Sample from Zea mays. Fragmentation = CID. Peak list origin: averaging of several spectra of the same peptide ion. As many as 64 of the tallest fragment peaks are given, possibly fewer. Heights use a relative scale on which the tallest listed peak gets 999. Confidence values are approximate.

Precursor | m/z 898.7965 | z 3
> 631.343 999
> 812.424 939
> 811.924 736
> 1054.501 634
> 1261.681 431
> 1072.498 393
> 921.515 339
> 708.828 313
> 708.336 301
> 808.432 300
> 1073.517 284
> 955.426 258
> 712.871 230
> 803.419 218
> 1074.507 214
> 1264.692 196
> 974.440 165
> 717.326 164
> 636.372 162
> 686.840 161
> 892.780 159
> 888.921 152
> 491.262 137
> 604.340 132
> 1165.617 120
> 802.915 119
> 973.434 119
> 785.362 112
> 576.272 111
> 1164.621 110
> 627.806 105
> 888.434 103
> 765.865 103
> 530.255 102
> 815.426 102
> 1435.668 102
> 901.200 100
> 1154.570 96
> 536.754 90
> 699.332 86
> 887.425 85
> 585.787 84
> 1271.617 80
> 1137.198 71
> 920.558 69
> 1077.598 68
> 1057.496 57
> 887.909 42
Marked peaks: {"491.262": "y4", "604.340": "y5 +L", "808.432": "y7 +GF", "921.515": "y8 +I", "1077.598": "y10 +GV", "1164.621": "y11 +S", "1261.681": "y12 +P", "631.343": "y12 2+", "712.871": "y13 2+ +Y", "811.924": "y15 2+ +PT", "1165.617": "y21 2+", "785.362": "b7", "973.434": "b9 +TS", "1072.498": "b10 +V", "536.754": "b10 2+", "717.326": "b13 2+ +PTY", "765.865": "b14 2+ +P", "887.425": "b17 2+ +SGV", "802.915": "y15-H2O 2+", "803.419": "y15-NH3 2+", "955.426": "b9-H2O", "1054.501": "b10-H2O", "576.272": "b11-H2O 2+", "708.336": "b13-H2O 2+", "892.780": "parent-H2O 3+", "708.828": "b13-H2O 2+ iso1", "812.424": "y15 2+ iso1", "1073.517": "b10 iso1", "1074.507": "b10 iso2"}
Proposed peptide: GAVHYAWTSVPTYPSGVIGFLLC(+57.02)AK
Probability: 0.99
Modified residues: carbamidomethylation on C23
Elemental formula: C127H188N30O33S
Theoretical neutral mass: 2693.3676 Da
Intensity explained: 80%
Bonds covered: 12 of 24
Residues whose order the peaks leave open: G1-H4, Y5-W7, T8-S9, P11-T12, G16-V17, G19-F20, L22-K25